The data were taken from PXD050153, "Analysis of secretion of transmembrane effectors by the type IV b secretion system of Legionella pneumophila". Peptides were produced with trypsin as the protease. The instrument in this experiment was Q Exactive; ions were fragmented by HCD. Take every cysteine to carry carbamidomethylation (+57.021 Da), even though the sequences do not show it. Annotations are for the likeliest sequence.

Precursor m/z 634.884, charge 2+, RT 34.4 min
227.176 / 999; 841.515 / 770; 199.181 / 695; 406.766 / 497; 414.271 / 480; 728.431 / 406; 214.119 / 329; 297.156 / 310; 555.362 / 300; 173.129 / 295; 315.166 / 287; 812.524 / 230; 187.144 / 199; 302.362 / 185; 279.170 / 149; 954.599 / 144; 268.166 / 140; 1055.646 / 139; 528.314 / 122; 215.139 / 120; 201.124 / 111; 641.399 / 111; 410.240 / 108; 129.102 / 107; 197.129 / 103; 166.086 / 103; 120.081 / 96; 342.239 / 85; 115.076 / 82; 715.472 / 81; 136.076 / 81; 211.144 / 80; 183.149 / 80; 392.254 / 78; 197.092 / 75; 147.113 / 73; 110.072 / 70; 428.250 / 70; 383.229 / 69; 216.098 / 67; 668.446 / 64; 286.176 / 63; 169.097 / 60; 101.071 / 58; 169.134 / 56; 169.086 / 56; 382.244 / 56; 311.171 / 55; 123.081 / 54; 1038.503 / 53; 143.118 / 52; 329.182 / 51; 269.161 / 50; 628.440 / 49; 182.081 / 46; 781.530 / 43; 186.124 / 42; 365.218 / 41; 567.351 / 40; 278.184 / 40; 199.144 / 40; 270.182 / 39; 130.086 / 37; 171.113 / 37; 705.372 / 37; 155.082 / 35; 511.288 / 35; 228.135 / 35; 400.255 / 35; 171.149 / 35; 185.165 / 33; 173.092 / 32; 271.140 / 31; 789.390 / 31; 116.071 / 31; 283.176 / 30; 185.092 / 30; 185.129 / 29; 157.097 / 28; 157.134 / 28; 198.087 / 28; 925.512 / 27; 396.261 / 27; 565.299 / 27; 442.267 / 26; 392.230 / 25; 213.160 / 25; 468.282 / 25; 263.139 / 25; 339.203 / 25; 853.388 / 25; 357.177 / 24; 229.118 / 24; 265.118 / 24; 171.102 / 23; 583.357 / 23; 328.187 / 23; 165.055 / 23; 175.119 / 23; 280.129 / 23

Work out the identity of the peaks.
y1-18 (129.102), y1-17 (130.086), y1 (147.113), a2 (186.124), b2-17 (197.092), b2 (214.119), PGL internal (268.166), b3-18 (297.156), NTI-18 internal (311.171), b3 (315.166), NTI internal (329.182), y4-18 (396.261), a4 (400.255), b4-18 (410.240), y4 (414.271), b4 (428.250), NTII internal (442.267), y5-17 (511.288), y5 (528.314), y6 (641.399), y7 (728.431), y8 (841.515), y9 (954.599), y10 (1055.646)

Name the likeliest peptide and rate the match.
1) VNTIISLNPGLK: firm